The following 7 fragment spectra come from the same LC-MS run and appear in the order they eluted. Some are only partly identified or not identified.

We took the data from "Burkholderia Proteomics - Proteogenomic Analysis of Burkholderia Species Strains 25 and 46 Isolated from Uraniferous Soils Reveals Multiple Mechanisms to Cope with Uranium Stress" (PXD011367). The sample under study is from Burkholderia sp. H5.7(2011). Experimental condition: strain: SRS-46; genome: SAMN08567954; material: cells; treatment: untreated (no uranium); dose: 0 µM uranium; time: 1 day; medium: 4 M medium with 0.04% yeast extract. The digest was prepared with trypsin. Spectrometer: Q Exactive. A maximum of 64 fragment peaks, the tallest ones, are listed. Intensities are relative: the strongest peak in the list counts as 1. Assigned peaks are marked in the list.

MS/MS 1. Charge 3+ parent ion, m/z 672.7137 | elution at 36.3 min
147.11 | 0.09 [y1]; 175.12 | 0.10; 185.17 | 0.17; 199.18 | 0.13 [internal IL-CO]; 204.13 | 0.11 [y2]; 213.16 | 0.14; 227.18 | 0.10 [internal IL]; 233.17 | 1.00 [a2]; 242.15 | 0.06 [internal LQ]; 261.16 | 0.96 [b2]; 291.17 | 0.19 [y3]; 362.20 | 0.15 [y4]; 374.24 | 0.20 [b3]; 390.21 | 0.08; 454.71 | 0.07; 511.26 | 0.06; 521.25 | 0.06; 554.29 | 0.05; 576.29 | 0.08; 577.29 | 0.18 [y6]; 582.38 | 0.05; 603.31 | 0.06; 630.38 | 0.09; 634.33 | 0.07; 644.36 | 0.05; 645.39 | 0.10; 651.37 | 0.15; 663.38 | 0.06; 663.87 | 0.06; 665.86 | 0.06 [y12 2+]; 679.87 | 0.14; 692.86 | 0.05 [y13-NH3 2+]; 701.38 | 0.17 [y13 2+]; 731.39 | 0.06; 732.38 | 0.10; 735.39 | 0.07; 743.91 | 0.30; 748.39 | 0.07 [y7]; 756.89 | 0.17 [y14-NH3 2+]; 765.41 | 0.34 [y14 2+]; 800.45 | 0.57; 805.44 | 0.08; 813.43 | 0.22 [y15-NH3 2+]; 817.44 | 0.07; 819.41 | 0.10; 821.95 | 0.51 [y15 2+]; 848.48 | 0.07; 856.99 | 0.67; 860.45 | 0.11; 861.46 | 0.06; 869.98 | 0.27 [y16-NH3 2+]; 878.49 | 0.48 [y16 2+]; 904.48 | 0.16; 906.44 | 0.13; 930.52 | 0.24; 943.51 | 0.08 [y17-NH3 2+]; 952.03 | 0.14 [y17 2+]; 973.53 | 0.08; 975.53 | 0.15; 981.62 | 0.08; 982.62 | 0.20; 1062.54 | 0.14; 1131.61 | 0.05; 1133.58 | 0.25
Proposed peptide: IFILQARPETVK(+43.01)SQASGK (0.80)

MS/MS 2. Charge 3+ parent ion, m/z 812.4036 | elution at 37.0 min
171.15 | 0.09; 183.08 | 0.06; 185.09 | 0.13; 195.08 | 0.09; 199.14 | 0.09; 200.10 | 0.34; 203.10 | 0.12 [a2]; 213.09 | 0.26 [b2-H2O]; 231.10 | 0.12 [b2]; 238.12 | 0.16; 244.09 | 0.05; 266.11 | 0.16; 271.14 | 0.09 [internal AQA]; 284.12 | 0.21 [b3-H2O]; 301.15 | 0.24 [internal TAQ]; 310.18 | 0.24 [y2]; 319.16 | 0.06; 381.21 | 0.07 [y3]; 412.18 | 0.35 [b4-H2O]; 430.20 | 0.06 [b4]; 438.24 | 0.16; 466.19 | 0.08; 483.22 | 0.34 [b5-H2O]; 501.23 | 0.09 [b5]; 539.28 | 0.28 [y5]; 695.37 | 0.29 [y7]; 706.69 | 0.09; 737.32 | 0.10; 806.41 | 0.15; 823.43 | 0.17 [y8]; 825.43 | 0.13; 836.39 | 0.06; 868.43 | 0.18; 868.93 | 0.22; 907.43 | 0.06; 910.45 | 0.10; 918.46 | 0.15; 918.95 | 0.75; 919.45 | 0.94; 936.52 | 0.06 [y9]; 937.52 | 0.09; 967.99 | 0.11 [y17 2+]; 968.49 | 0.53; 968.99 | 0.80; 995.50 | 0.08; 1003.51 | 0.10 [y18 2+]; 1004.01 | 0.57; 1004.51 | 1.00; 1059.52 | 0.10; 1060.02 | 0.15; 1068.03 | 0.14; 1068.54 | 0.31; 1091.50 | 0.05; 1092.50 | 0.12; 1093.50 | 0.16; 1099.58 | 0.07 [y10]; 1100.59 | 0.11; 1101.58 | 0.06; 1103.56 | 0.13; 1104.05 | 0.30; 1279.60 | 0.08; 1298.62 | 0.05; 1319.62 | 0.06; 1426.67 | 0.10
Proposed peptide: Q(+0.98)TAQAISSNRYDYIQGVTGAYK (0.85); QTAQ(+0.98)AISSNRYDYIQGVTGAYK (0.10)
Source protein: Type II secretion system protein GspD (WT26_03675, A0A1B4PMP4) | Order taken from the database: Q1-T2, A3-Q4, I6-D12, G16-V17, T18-G19, Y21-K22

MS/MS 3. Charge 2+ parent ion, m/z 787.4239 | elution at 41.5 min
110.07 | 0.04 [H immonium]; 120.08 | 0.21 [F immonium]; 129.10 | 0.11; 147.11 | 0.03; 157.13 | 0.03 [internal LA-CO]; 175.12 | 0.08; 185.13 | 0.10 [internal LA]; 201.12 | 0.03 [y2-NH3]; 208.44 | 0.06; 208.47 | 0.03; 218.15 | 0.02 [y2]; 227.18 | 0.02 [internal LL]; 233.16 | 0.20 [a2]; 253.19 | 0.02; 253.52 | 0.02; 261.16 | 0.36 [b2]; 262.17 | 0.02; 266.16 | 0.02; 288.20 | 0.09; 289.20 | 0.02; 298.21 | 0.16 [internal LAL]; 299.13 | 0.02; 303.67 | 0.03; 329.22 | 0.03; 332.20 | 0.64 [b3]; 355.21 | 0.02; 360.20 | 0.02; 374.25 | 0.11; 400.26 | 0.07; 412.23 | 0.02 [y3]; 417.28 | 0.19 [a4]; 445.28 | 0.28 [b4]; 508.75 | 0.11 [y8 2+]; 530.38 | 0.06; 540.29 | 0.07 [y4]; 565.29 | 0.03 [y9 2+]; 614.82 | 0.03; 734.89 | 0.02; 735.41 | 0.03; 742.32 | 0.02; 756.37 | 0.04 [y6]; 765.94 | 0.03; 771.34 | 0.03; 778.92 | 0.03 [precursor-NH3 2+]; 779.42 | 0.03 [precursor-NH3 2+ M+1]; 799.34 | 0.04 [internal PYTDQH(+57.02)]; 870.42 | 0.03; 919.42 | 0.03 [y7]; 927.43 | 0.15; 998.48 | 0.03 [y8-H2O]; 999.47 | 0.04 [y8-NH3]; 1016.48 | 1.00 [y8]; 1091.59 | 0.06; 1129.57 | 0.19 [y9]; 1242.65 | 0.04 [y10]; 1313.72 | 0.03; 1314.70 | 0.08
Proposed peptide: FLALLPYTDQH(+57.02)KA (0.75)

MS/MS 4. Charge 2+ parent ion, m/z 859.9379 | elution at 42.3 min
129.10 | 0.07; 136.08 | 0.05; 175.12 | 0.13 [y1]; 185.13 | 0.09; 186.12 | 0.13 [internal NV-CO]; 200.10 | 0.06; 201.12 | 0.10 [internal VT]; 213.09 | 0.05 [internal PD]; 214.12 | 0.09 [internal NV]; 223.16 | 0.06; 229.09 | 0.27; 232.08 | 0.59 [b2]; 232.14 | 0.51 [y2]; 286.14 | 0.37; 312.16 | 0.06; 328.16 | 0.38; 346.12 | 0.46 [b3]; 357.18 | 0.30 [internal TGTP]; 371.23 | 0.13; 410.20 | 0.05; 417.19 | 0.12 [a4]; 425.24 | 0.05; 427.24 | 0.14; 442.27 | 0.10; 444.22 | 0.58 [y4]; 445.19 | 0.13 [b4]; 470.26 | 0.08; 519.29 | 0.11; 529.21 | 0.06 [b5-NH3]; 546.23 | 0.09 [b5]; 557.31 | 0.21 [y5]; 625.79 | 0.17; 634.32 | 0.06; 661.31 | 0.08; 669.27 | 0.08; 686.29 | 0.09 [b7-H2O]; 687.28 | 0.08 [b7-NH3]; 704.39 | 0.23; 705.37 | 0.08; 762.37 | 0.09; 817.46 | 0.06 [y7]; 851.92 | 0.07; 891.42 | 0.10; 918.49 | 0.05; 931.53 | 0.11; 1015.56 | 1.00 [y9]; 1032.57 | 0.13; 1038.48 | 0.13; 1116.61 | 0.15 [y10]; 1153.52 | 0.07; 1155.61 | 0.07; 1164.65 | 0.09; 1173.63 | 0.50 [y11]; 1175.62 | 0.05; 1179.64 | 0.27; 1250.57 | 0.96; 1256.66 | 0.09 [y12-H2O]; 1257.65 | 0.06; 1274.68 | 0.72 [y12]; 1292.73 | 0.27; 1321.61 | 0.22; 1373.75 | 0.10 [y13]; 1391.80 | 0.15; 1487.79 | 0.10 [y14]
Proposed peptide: (+43.01)-GMNVTGTPTIFLPDGR (0.80)

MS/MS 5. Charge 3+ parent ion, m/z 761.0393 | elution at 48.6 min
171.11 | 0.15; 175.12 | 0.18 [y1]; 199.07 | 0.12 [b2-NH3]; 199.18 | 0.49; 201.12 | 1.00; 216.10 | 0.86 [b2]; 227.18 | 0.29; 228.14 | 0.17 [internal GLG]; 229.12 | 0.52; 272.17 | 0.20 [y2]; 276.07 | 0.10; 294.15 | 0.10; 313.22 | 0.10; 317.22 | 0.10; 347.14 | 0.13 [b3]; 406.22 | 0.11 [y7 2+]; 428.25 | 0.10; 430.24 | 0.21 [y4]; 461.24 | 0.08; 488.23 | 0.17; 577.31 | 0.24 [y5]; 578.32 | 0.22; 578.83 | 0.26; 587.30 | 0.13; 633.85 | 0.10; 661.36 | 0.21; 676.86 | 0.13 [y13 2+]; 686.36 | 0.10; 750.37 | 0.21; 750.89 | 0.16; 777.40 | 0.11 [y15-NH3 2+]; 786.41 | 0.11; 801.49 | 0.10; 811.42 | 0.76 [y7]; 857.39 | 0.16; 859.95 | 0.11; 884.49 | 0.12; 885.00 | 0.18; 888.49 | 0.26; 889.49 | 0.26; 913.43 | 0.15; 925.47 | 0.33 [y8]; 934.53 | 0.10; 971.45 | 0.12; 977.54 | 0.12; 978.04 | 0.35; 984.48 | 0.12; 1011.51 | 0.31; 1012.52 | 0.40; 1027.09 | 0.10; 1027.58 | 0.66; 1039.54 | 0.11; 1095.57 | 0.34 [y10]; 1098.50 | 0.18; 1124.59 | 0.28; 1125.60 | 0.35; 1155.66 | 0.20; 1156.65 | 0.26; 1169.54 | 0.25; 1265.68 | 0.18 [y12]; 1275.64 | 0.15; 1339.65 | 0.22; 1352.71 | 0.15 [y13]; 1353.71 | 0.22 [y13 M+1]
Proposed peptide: TNMSEFAFSGLGLNPHFGTPR as its M+1 isotope (0.99)
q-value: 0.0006 | Order taken from the database: T1-N2, S4-F8, G10-L11, G12-L13, P15-H16, G18-T19

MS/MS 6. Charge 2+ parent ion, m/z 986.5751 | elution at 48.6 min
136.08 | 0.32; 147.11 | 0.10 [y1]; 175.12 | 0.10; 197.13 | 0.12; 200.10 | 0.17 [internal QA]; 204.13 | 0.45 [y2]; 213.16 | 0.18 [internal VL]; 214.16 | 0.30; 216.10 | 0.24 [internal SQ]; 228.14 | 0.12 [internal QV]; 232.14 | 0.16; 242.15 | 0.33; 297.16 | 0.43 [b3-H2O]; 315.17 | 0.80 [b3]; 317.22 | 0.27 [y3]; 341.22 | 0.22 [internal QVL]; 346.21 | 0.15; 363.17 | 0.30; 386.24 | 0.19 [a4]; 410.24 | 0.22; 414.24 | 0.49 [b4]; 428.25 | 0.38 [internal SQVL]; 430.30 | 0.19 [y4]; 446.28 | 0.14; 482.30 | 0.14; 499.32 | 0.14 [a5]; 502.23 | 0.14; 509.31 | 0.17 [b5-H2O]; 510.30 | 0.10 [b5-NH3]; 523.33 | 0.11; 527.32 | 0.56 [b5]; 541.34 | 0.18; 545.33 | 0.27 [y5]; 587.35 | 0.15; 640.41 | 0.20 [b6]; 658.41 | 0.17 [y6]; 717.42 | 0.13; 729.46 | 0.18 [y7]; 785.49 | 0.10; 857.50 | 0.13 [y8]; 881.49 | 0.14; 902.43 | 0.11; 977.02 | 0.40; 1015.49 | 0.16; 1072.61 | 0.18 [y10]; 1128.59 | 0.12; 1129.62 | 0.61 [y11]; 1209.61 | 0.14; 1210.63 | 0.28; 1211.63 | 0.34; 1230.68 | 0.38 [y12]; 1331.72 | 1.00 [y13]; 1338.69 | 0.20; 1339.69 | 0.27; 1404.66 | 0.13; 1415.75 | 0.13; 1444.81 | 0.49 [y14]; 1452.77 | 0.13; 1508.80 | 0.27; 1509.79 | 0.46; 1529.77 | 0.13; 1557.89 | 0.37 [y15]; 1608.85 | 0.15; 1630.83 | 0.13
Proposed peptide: VSQVLITTGSQQALDLLGK as its M+1 isotope (0.90)
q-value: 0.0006 | Order taken from the database: V1-Q3, S10-Q11

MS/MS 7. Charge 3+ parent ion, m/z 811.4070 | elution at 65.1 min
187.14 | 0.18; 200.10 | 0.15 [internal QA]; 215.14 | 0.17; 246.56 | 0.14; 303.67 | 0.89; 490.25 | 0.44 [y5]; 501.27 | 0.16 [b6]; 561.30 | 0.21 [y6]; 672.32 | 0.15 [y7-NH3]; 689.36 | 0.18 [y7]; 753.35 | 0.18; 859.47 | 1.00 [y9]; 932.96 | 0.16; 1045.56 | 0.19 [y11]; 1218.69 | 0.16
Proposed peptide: VGGSTVGYYN(+0.98)TSSLSVGLQAGAQSK (0.60); VGGSTVGYYNTSSLSVGLQAGAQSK as its M+1 isotope (0.30)